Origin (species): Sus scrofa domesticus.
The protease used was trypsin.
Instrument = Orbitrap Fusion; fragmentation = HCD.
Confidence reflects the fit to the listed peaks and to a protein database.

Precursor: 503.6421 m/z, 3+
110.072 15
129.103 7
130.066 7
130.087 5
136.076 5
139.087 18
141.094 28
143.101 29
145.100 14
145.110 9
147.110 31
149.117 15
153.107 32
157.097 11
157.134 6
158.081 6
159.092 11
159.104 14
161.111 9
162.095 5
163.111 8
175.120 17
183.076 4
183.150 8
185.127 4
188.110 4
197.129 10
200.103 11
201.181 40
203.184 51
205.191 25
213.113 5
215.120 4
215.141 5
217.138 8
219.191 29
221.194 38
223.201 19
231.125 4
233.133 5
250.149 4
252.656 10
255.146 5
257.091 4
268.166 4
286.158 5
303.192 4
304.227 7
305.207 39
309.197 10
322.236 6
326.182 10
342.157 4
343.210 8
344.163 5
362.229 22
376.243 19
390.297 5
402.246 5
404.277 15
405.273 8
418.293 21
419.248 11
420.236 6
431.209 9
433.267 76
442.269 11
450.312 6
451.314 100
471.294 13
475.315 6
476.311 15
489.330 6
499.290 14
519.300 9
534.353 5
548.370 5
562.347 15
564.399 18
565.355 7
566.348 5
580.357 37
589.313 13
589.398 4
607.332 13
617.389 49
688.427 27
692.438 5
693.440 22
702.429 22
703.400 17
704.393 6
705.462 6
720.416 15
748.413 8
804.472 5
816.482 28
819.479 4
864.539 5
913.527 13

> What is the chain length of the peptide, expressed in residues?
Length: 8 residues.

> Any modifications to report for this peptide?
Yes, the peptide has an iTRAQ 8-plex tag on the N-terminus and an iTRAQ 8-plex tag on K8.

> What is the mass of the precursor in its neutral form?
M = (m/z − 1.00728) × 3 = 1507.904 Da.

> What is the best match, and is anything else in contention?
[+304.2054]-QALAQLEK[+304.2054]
Confidence: 99%

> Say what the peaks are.
y1 at 451.314; y2 at 580.357; y3 at 693.440; b1 at 433.267; b3 at 617.389; b4 at 688.427; b5 at 816.482; y2-H2O at 562.347; y4-NH3 at 804.472; y4-H2O++ at 402.246; a1 at 405.273; a2 at 476.311; a3 at 589.398; whole tag at 305.207

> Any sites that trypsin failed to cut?
The peptide contains none.